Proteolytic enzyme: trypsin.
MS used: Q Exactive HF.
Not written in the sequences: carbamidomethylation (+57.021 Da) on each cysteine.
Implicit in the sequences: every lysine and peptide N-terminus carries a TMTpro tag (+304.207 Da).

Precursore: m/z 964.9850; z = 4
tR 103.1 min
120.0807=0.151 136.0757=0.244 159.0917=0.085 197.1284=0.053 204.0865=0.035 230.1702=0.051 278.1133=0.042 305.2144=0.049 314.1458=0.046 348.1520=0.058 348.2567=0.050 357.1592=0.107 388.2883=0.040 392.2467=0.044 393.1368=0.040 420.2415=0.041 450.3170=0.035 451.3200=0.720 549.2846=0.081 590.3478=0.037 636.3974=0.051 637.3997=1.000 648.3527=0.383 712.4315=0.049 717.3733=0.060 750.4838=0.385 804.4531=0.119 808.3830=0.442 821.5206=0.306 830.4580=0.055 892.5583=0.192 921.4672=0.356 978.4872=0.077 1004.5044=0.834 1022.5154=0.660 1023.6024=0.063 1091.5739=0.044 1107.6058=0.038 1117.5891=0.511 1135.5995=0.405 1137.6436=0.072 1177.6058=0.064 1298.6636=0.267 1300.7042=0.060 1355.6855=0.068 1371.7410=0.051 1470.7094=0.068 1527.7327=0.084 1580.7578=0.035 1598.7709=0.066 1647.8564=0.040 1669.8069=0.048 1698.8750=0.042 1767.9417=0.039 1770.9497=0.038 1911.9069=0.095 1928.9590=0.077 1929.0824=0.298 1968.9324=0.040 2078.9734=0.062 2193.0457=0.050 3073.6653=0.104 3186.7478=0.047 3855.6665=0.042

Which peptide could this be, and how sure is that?
DEVCLTLYGDGAANQGQIFEAYNMAALWK (99%)

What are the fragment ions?
120.0807 imm F | 136.0757 imm Y | 159.0917 imm W | 278.1133 internal YN | 305.2144 intact tag | 314.1458 internal ANQ | 392.2467 a1 | 420.2415 b1 | 451.3200 y1 | 549.2846 b2 | 637.3997 y2 | 648.3527 b3 | 750.4838 y3 | 808.3830 b4 | 821.5206 y4 | 892.5583 y5 | 921.4672 b5 | 1004.5044 b6-H2O | 1022.5154 b6 | 1023.6024 y6 | 1107.6058 a7 | 1117.5891 b7-H2O | 1135.5995 b7 | 1137.6436 y7 | 1298.6636 b8 | 1300.7042 y8 | 1355.6855 b9 | 1371.7410 y9 | 1470.7094 b10 | 1527.7327 b11 | 1580.7578 b12-H2O | 1598.7709 b12 | 1647.8564 y11 | 1669.8069 b13 | 1911.9069 b15 | 1928.9590 precursor^2 | 1968.9324 b16 | 2078.9734 b17-H2O | 2193.0457 b18-NH3

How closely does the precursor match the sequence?
Calculated m/z: 964.9847; error: +0.3 ppm.